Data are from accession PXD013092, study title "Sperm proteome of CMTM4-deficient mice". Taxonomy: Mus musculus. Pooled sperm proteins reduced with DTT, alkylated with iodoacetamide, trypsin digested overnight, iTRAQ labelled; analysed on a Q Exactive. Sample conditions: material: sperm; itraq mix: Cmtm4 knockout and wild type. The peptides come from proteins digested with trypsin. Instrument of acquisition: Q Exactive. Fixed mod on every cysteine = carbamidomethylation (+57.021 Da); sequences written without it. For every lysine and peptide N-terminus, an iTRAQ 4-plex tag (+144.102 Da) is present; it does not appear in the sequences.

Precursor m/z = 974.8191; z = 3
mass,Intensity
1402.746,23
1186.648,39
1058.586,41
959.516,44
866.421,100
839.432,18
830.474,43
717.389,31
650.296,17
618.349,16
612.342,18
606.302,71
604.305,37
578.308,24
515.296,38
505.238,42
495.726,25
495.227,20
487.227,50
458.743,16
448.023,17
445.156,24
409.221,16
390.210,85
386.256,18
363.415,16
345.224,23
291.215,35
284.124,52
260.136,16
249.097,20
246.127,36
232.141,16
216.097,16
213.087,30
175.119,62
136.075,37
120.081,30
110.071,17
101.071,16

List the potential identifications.
1. SITCPYPDAVCISQQVELIVDSQR [high]

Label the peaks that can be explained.
  101.07 imm. Q
  136.08 imm. Y
  175.12 y1
  213.09 internal PD
  216.10 internal SQ
  232.14 b1
  284.12 internal PDA
  345.22 b2
  390.21 y3
  487.23 y4-18
  505.24 y4
  578.31 a4
  604.31 y5
  606.30 b4
  717.39 y6
  830.47 y7
  866.42 b6
  959.52 y8
  1058.59 y9
  1186.65 y10

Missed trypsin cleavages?
No.

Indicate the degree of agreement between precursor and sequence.
Calculation gives m/z 974.8201, hence an error of -1.0 ppm.

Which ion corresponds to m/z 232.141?
For m/z 232.141, the assignment is b1: the first residue (S), charge 1+.

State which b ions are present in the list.
b1, b2, b4 and b6.